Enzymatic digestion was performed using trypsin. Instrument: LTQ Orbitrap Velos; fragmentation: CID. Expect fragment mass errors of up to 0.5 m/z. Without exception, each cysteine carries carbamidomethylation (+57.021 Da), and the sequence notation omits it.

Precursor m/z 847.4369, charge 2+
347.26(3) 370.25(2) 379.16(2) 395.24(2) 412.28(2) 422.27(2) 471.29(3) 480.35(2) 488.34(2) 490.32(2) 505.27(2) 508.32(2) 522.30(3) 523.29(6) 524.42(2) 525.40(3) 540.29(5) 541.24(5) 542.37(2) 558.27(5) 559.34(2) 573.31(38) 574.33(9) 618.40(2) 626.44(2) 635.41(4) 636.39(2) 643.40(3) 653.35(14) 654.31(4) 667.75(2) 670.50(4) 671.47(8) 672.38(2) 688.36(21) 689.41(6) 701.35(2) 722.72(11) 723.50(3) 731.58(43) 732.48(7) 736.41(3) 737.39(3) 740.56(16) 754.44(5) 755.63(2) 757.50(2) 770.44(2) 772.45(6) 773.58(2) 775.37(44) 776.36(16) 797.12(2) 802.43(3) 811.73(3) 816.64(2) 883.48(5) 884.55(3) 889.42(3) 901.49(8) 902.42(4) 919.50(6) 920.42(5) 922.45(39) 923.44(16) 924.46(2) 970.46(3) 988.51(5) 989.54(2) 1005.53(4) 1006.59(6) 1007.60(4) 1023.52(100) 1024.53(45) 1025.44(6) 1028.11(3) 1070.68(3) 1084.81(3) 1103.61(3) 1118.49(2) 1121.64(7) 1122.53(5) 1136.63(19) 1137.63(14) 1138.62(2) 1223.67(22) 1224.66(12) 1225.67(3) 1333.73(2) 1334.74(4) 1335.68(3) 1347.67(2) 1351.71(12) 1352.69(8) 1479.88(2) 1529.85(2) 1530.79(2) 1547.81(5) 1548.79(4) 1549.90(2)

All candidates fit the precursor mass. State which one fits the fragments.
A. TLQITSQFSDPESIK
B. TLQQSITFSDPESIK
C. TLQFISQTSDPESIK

Answer: B

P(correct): 0.99
Explained peaks: 347.26 = y3, 573.31 = y5, 688.36 = y6, 775.37 = y7, 922.45 = y8, 1023.52 = y9, 1136.63 = y10, 1223.67 = y11, 1351.71 = y12, 1479.88 = y13, 740.56 = y13++, 471.29 = b4, 558.27 = b5, 671.47 = b6, 772.45 = b7, 919.50 = b8, 1006.59 = b9, 1121.64 = b10, 1347.67 = b12, 1547.81 = b14, 1005.53 = y9-H2O, 1333.73 = y12-H2O, 1334.74 = y12-NH3, 731.58 = y13-H2O++, 540.29 = b5-H2O, 541.24 = b5-NH3, 653.35 = b6-H2O, 754.44 = b7-H2O, 901.49 = b8-H2O, 988.51 = b9-H2O, 1103.61 = b10-H2O, 1530.79 = b14-NH3, 643.40 = a6, 542.37 = b5-NH3 iso1, 559.34 = b5 iso1, 574.33 = y5 iso1, 672.38 = b6 iso1, 689.41 = y6 iso1, 755.63 = b7-H2O iso1, 773.58 = b7 iso1, 776.36 = y7 iso1, 923.44 = y8 iso1, 1007.60 = b9 iso1, 1024.53 = y9 iso1, 1122.53 = b10 iso1, 1137.63 = y10 iso1, 1224.66 = y11 iso1, 1335.68 = y12-NH3 iso1, 1352.69 = y12 iso1, 1548.79 = b14 iso1